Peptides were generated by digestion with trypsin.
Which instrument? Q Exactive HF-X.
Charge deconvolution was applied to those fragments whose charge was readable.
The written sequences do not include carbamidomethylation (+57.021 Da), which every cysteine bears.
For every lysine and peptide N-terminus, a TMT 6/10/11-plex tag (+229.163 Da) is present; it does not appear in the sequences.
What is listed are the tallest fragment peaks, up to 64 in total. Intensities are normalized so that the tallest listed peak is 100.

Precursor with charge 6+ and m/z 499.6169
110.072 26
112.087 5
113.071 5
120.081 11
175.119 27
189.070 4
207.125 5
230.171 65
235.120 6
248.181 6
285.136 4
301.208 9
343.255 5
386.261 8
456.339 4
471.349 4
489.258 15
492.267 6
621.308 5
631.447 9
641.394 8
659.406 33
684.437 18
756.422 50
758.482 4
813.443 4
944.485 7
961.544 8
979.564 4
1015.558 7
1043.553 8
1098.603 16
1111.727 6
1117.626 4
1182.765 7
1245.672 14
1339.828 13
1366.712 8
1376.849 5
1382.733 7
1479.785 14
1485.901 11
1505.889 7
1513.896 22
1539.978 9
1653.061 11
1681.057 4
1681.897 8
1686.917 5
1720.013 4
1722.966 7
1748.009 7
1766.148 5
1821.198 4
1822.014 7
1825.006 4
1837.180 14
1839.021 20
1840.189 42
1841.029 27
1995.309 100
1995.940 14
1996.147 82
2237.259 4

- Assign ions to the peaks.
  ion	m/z
y1	175.119
y3	489.258
y5	961.544
y6	1098.603
y7	1245.672
y8	1382.733
y9	1479.785
y14	2237.259
b1	301.208
b4	641.394
b5	756.422
b6	813.443
b7	944.485
b8	1043.553
b10	1513.896
b12	1748.009
a8	1015.558
a10	1485.901
a12	1720.013
immonium H	110.072
immonium R-17	112.087
immonium F	120.081
whole tag	230.171

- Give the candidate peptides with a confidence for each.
  APSRN(deam)GMVLKPHFHKDWQR 99%